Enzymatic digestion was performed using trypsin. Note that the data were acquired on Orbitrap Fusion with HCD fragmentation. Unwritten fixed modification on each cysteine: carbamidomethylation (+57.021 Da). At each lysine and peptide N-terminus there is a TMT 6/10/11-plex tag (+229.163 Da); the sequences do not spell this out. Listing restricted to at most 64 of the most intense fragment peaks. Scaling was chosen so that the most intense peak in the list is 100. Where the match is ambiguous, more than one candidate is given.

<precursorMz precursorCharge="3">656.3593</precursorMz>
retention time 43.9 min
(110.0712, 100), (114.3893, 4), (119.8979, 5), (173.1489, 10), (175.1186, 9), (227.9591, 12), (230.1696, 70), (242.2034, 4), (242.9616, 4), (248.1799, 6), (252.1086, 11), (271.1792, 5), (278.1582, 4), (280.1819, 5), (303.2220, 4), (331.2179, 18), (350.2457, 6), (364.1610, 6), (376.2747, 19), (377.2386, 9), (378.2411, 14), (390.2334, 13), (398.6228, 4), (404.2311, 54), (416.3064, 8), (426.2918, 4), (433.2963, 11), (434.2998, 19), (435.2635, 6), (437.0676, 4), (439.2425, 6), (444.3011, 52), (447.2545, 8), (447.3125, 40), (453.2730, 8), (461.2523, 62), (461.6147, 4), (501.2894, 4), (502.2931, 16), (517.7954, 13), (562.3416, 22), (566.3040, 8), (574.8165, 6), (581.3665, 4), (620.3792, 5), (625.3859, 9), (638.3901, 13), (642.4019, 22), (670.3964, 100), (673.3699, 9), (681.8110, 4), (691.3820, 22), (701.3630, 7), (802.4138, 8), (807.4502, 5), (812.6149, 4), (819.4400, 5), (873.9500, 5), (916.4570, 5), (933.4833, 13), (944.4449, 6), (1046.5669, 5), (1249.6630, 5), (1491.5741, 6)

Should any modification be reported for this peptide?
Negative.

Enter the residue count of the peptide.
A total of 13 residues.

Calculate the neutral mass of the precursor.
The m/z less the proton mass (1.00728), all multiplied by 3, is 1966.056 Da.

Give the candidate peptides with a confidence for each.
TIPEHNLNQEDAK
Certainty: confident, 99%
Alternatives: none

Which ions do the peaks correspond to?
- 376.2747: y1
- 447.3125: y2
- 562.3416: y3
- 691.3820: y4
- 819.4400: y5
- 933.4833: y6
- 1046.5669: y7
- 331.2179: b1
- 444.3011: b2
- 670.3964: b4
- 807.4502: b5
- 404.2311: b5^2+
- 461.2523: b6^2+
- 517.7954: b7^2+
- 574.8165: b8^2+
- 673.3699: y4-H2O
- 802.4138: y5-NH3
- 916.4570: y6-NH3
- 426.2918: b2-H2O
- 566.3040: b8-NH3^2+
- 303.2220: a1
- 416.3064: a2
- 642.4019: a4
- 252.1086: int. HN
- 364.1610: int. PEH
- 110.0712: immonium H
- 230.1696: whole tag